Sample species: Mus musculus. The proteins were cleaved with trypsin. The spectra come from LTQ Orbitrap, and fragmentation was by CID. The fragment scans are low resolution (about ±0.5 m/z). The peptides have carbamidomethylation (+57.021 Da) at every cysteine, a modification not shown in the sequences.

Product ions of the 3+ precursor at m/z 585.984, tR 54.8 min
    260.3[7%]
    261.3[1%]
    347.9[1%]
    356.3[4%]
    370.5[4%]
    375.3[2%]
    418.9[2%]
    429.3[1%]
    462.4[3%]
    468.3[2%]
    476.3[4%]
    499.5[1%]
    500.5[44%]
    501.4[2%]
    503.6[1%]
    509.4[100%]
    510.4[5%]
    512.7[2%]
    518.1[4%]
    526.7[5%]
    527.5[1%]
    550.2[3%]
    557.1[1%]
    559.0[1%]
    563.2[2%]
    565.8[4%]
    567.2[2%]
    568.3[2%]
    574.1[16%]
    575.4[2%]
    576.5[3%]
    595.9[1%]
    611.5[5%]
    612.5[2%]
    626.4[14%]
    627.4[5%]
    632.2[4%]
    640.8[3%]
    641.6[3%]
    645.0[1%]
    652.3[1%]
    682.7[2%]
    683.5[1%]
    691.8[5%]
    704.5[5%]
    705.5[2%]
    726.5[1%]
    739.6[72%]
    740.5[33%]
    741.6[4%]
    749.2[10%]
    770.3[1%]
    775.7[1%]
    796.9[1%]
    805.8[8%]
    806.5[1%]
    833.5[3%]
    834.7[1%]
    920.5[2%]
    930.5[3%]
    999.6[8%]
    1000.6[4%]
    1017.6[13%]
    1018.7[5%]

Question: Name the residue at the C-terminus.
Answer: K, that is, lysine.

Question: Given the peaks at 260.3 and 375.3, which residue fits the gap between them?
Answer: Here the gap is 115.0, a match for aspartate (D) with its residue mass of 115.0.

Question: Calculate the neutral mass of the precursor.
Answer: 1754.930 Da, where the mass equals 3 times (m/z − 1.00728).

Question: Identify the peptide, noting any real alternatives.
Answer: KPLESALPSEDLTDLK
Confidence in the match: 99%

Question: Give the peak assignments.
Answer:
| m/z | ion |
|---|---|
| 260.3 | y2+ |
| 375.3 | y3+ |
| 418.9 | b8++ |
| 462.4 | b9++ |
| 476.3 | y4+ |
| 500.5 | y9-H2O++ |
| 509.4 | y9++ |
| 565.8 | y10++ |
| 575.4 | b11-H2O++ |
| 626.4 | b6+ |
| 627.4 | b6+ isotope |
| 640.8 | b12++ |
| 704.5 | y6+ |
| 705.5 | y6+ isotope |
| 739.6 | b7+ |
| 740.5 | b7+ isotope |
| 749.2 | b14++ |
| 805.8 | b15++ or y15-H2O++ |
| 833.5 | y7+ |
| 834.7 | y7+ isotope |
| 920.5 | y8+ |
| 999.6 | y9-H2O+ |
| 1017.6 | y9+ |
| 1018.7 | y9+ isotope |

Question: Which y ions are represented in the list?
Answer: y2, y3, y4, y6, y7, y8, y9 and y10.